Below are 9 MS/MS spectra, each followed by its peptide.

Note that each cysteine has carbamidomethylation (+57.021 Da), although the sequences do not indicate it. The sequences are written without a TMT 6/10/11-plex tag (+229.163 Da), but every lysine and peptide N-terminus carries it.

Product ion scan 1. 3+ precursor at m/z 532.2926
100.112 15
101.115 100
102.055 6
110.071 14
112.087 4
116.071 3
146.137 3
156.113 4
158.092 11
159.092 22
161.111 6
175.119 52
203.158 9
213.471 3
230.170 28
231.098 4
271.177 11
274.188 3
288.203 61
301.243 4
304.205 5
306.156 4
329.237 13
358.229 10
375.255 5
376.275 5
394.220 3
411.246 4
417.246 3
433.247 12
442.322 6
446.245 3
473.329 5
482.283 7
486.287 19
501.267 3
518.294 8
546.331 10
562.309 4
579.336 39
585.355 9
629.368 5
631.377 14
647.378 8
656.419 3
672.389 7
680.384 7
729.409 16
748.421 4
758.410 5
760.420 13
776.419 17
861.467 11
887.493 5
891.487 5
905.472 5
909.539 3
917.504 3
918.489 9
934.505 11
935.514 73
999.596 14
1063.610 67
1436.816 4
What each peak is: y1 (175.119), y2 (274.188), y3 (411.246), y4 (482.283), y5 (579.336), y6 (680.384), b1 (358.229), b2 (486.287), b3 (585.355), b4 (672.389), b5 (729.409), y1-NH3 (158.092), y3-NH3 (394.220), y5-NH3 (562.309), y8-H2O (905.472), int(PAH) (306.156), immonium H (110.071), immonium R-NH3 (112.087), immonium W (159.092), whole tag (230.170)
Leading candidate: QQVSGWTPAHVR - 0.99
Monoisotopic mass: 1593.8579 Da
Backbone bonds with an ion: 11 of 11
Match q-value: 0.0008
Stretches of unproven order: none

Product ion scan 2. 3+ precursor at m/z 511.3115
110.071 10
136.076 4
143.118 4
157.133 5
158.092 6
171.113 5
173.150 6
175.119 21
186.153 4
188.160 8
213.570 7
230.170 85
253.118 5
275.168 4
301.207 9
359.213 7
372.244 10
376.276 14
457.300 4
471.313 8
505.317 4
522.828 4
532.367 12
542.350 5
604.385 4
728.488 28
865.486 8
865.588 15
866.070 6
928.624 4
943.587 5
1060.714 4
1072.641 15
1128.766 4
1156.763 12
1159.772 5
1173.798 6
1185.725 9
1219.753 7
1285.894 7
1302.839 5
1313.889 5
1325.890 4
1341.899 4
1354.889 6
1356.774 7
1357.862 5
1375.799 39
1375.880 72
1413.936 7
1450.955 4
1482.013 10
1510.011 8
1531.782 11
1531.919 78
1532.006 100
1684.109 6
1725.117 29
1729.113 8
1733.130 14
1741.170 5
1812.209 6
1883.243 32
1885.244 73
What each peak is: y1 (175.119), y7^3 (359.213), b2 (457.300), b5 (1072.641), b6 (1185.725), y1-NH3 (158.092), precursor (1531.919), whole tag (230.170)
Leading candidate: NIKEELATR - 0.90
Monoisotopic mass: 1530.9135 Da
Backbone bonds with an ion: 4 of 8
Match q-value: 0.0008
Stretches of unproven order: N1-I2, K3-E5, A7-T8

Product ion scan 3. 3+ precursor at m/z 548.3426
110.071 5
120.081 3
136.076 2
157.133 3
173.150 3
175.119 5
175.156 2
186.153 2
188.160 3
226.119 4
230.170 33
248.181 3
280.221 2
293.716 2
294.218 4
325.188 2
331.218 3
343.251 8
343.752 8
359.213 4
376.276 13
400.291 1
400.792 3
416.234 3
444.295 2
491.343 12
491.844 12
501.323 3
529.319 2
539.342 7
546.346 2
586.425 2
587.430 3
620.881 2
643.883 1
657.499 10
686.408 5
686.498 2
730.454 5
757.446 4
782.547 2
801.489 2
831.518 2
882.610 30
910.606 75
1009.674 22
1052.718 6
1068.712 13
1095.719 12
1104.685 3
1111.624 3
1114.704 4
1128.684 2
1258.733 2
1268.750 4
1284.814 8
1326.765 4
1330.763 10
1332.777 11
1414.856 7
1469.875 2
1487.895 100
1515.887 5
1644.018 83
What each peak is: y1 (376.276), y2 (539.342), y3 (686.408), y4 (757.446), y5 (1114.704), y7 (1284.814), b1 (359.213), b2 (416.234), b3 (529.319), b6 (1104.685), a1 (331.218), a3 (501.323), immonium F (120.081), immonium Y (136.076), whole tag (230.170)
Leading candidate: EGLKAFYK - 0.90
Monoisotopic mass: 1642.0063 Da
Backbone bonds with an ion: 7 of 7
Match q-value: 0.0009
Stretches of unproven order: none

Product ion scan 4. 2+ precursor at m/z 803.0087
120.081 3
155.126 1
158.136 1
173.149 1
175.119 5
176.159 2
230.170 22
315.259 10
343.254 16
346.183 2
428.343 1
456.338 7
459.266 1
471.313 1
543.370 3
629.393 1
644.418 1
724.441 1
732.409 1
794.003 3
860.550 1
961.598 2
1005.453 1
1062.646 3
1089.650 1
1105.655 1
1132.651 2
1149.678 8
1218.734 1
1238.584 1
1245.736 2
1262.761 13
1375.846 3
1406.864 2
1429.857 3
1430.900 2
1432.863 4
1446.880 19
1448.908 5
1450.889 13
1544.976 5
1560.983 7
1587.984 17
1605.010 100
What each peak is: y1 (175.119), y5 (860.550), y6 (961.598), y7 (1062.646), y8 (1149.678), y9 (1262.761), b1 (343.254), b2 (456.338), b3 (543.370), b4 (644.418), b9 (1430.900), y3-NH3 (629.393), y8-NH3 (1132.651), y9-NH3 (1245.736), a1 (315.259), a2 (428.343), precursor-H2O^2 (794.003), precursor (1605.010), whole tag (230.170)
Leading candidate: IISTTTLNKR - 0.99
Monoisotopic mass: 1604.0027 Da
Backbone bonds with an ion: 6 of 9
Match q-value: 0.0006
Stretches of unproven order: T6-K9

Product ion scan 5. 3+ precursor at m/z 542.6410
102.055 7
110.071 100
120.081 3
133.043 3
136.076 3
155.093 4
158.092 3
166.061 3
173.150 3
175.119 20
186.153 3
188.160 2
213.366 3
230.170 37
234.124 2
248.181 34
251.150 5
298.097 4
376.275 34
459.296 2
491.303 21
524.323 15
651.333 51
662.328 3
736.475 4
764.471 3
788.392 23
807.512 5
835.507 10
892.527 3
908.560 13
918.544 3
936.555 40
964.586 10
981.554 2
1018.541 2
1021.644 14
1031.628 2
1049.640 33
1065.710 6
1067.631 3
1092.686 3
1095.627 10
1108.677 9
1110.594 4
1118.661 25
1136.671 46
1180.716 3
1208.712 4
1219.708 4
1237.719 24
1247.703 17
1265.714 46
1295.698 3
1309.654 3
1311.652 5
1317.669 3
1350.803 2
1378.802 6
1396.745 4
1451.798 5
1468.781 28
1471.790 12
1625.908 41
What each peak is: y1 (175.119), y5 (662.328), y8 (1295.698), b4 (964.586), b5 (1095.627), b6 (1208.712), b8 (1451.798), y1-NH3 (158.092), a5 (1067.631), a6 (1180.716), precursor (1625.908), immonium E (102.055), immonium F (120.081), whole tag (230.170)
Leading candidate: TFKEMLQDR - 0.90
Monoisotopic mass: 1624.9013 Da
Backbone bonds with an ion: 5 of 8
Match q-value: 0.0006
Stretches of unproven order: F2-E4, Q7-D8

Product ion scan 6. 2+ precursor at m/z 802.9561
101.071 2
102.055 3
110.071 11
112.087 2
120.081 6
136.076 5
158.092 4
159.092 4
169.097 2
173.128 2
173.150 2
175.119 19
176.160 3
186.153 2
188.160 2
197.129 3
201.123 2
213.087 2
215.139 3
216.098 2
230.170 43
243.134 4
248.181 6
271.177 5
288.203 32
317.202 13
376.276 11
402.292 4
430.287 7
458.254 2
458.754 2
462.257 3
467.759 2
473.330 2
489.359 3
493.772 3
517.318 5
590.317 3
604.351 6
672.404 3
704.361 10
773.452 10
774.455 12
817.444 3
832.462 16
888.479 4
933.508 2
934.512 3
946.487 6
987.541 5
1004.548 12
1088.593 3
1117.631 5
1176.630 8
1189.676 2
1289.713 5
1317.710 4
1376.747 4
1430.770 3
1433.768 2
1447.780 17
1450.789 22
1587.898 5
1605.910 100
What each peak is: y1 (175.119), y2 (288.203), y6 (672.404), y7 (773.452), y8 (888.479), y10 (1088.593), b1 (317.202), b2 (430.287), b3 (517.318), b4 (604.351), b6 (832.462), b7 (933.508), b8 (1004.548), b9 (1117.631), b11 (1317.710), y1-NH3 (158.092), y2-NH3 (271.177), a2 (402.292), a11 (1289.713), immonium E (102.055), immonium R-NH3 (112.087), whole tag (230.170), b7 isotope (934.512)
Leading candidate: SLSSLDTALAELR - 0.99
Monoisotopic mass: 1603.8984 Da
Backbone bonds with an ion: 11 of 12
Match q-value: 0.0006
Stretches of unproven order: A10-E11

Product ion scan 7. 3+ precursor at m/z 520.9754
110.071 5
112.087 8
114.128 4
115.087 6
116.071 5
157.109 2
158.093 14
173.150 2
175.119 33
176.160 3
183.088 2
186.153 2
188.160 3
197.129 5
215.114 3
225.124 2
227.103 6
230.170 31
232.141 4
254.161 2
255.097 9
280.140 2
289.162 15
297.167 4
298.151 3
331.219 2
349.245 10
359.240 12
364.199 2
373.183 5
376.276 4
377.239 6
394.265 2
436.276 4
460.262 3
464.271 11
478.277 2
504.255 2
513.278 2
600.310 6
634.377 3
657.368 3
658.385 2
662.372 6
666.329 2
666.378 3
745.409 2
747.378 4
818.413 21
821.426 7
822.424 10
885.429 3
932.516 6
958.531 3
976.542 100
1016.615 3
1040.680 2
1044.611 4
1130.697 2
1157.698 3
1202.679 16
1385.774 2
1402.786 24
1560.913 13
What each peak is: y1 (175.119), y3 (359.240), b1 (331.219), b2 (460.262), b5 (1016.615), b7 (1202.679), b8^2 (658.385), y1-H2O (157.109), y1-NH3 (158.093), precursor (1560.913), immonium R-NH3 (112.087), whole tag (230.170)
Leading candidate: TEQAKADLAR - 0.99
Monoisotopic mass: 1559.9037 Da
Backbone bonds with an ion: 6 of 9
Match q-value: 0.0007
Stretches of unproven order: Q3-K5, A6-D7

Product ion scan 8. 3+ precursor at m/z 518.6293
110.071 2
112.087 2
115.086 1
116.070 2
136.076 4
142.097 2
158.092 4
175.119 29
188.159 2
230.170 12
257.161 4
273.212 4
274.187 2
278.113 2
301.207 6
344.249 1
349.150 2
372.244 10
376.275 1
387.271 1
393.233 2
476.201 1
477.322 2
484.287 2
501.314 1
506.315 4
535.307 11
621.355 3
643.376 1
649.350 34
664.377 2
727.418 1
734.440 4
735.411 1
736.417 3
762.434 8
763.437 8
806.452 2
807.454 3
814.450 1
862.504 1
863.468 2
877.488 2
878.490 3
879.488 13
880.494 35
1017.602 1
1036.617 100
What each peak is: y1 (376.275), y2 (477.322), y4 (727.418), y5 (814.450), b1 (393.233), b2 (506.315), b3 (643.376), immonium H (110.071), immonium Y (136.076), whole tag (230.170)
Leading candidate: YLHPSSYTK - 0.90
Monoisotopic mass: 1552.8655 Da
Backbone bonds with an ion: 7 of 8
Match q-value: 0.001
Stretches of unproven order: S6-Y7

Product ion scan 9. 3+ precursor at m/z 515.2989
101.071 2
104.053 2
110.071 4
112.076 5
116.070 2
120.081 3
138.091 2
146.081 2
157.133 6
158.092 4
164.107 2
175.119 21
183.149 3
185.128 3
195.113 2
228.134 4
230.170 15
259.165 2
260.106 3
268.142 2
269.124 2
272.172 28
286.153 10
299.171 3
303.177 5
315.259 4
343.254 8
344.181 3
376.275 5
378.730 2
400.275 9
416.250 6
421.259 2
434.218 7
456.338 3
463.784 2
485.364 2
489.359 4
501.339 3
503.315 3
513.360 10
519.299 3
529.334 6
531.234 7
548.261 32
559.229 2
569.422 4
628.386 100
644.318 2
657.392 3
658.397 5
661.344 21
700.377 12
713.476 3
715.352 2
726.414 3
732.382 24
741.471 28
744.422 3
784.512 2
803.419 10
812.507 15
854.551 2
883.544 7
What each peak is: y1 (175.119), y2 (303.177), y3 (434.218), y4 (548.261), y5 (661.344), y6 (732.382), y7 (803.419), b1 (343.254), b2 (400.275), b3 (513.360), b4 (628.386), b5 (741.471), b6 (812.507), b7 (883.544), y1-NH3 (158.092), y2-NH3 (286.153), y4-NH3 (531.234), y5-NH3 (644.318), y6-NH3 (715.352), a1 (315.259), a3 (485.364), a5 (713.476), a6 (784.512), int(LA-CO) (157.133), int(LA) (185.128), int(LN) (228.134), int(MQ) (260.106), int(ALN) (299.171), immonium Q (101.071), immonium M (104.053), whole tag (230.170)
Leading candidate: IGLDLAALNMQR - 0.99
Monoisotopic mass: 1542.8755 Da
Backbone bonds with an ion: 11 of 11
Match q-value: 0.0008
Stretches of unproven order: none

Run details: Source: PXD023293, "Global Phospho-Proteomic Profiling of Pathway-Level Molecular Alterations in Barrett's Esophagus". Origin (species): Homo sapiens. Digestion was done with trypsin. Acquisition was done on Q Exactive HF-X. Fragment peaks have been charge-reduced to 1+ wherever their charge could be determined.